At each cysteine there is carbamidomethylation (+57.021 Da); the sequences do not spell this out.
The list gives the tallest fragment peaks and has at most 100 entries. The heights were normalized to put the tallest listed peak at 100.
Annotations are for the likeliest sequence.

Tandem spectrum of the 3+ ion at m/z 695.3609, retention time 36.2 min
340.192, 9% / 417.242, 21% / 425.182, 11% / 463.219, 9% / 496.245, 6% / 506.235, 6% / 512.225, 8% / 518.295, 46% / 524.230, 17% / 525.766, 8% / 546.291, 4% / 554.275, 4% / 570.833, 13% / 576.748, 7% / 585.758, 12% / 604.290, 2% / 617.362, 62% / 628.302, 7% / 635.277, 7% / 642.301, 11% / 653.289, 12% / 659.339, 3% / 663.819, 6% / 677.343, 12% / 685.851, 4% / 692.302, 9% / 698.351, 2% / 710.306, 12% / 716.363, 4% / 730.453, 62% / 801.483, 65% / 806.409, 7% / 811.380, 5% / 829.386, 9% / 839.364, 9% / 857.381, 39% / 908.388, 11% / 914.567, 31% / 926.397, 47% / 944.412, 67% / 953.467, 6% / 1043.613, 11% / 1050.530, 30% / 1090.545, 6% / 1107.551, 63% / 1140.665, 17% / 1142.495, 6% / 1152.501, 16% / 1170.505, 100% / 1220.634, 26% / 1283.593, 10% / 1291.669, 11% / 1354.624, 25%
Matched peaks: 417.24 (y5); 518.30 (y6); 617.36 (y7); 730.45 (y8); 801.48 (y9); 914.57 (y10); 1043.61 (y11); 1140.67 (y12); 570.83 (y12^2+); 425.18 (b4); 653.29 (b6); 710.31 (b7); 857.38 (b8); 944.41 (b9); 1170.51 (b11); 585.76 (b11^2+); 1283.59 (b12); 642.30 (b12^2+); 1354.62 (b13); 506.24 (b5-H2O); 635.28 (b6-H2O); 692.30 (b7-H2O); 839.36 (b8-H2O); 926.40 (b9-H2O); 512.23 (b10-H2O^2+); 1152.50 (b11-H2O); 576.75 (b11-H2O^2+); 829.39 (a8)
Possible peptides:
* EASHVEGFSPELALVTVGGGK 99%
Mods: none | Share of listed intensity explained: 74% | Bond coverage: 12 of 20 | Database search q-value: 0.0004 | Precursor neutral mass: 2083.061 Da

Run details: Source species: Arabidopsis thaliana. Recorded for this sample: strain: Col-0; time: 2.5 weeks growth; medium: soil, 16 hour photoperiod. Proteins were cut into peptides with trypsin. The spectra were recorded on Q Exactive.